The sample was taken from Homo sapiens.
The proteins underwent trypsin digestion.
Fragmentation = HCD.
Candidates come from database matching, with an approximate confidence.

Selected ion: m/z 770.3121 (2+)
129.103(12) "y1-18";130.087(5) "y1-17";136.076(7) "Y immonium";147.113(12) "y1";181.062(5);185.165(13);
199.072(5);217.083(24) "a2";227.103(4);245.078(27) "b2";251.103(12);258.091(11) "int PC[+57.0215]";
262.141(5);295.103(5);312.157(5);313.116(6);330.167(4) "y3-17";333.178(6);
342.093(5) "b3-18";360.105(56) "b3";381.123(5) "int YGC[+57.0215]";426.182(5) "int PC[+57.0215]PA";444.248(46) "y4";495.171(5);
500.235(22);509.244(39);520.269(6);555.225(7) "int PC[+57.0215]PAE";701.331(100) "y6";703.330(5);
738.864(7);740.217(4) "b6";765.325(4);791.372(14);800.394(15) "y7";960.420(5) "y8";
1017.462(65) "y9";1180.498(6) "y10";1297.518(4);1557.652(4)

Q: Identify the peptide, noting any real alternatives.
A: DEDYGC[+57.0215]VPC[+57.0215]PAEK
Probability correct: 0.99